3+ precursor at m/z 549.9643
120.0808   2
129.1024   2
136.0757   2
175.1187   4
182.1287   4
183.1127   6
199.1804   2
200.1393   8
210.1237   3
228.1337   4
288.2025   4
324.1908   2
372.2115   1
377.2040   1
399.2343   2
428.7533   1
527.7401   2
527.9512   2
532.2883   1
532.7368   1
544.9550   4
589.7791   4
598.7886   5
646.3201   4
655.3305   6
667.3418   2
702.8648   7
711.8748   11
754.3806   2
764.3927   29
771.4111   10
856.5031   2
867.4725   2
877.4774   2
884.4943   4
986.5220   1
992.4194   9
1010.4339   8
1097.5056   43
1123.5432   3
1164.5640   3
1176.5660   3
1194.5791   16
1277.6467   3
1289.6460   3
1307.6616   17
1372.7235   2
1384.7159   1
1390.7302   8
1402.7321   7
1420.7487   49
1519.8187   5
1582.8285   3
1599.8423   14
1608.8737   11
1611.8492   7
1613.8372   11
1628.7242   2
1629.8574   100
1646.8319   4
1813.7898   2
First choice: unknown
Neutral mass: 1646.871 Da

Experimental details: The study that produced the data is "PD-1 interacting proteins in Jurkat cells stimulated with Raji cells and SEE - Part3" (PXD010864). The sample analysed here came from Homo sapiens. Sample details: strain: Jurkat T cells with Raji B cells; material: cell lysate; extract: Strep-Tactin affinity purification of PD-1 complexes. Digestion enzyme: trypsin. MS instrument: Orbitrap Fusion Lumos. The peak lists were processed by MaxQuant, which moves fragments of known charge to their 1+ m/z.